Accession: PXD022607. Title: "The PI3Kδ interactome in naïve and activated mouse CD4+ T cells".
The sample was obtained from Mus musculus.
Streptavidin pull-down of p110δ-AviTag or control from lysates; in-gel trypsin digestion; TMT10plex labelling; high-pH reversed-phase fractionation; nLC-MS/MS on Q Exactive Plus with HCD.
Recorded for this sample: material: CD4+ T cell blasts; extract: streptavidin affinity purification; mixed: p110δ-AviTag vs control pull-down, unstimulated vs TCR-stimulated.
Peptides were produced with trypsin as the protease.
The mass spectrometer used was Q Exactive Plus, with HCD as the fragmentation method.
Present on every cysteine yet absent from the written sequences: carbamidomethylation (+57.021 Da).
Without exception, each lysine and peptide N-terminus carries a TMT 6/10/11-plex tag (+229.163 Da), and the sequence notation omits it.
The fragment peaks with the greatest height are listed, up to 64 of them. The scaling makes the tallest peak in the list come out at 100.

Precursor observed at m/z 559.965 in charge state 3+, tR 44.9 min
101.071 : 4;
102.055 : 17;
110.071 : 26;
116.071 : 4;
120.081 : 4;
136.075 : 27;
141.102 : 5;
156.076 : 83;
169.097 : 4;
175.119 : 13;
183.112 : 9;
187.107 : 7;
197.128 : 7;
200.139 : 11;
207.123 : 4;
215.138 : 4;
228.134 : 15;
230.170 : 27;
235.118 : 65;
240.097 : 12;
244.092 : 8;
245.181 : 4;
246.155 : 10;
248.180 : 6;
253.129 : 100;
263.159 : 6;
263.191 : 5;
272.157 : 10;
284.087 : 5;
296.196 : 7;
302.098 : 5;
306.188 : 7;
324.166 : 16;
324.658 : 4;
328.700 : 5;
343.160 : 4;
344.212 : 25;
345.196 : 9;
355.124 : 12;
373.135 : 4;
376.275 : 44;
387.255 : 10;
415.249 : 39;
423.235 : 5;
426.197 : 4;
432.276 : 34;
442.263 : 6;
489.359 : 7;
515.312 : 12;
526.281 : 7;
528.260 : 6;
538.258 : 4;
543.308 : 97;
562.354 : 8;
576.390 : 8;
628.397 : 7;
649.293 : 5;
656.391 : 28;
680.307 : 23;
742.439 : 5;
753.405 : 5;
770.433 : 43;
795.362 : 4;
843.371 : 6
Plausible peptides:
* NAQLNIEQDVAPH [high]
Molecular formula: C69[13C]4H117N20[15N]O24
Theoretical neutral mass: 1676.8685 Da
Share of listed intensity explained: 69%
Cleavages seen: 11 of 12
Protein match: Nicotinamide phosphoribosyltransferase (Nampt, Q99KQ4)
Position in protein: 479-491
Taxon: Mus musculus
Peak assignments:
* 101.071 = imm. Q
* 102.055 = imm. E
* 110.071 = imm. H
* 141.102 = internal AP-CO
* 156.076 = y1
* 169.097 = internal AP
* 200.139 = internal LN-CO
* 228.134 = internal LN
* 230.170 = whole tag
* 235.118 = y2-H2O
* 244.092 = internal QD
* 253.129 = y2
* 324.166 = y3
* 324.658 = y6-H2O++
* 343.160 = internal QDV
* 344.212 = b1
* 355.124 = internal EQD-H2O
* 373.135 = internal EQD
* 387.255 = a2
* 415.249 = b2
* 423.235 = y4
* 515.312 = a3
* 526.281 = b3-NH3
* 538.258 = y5
* 543.308 = b3
* 628.397 = a4
* 649.293 = y6-NH3
* 656.391 = b4
* 742.439 = a5
* 753.405 = b5-NH3
* 770.433 = b5
* 795.362 = y7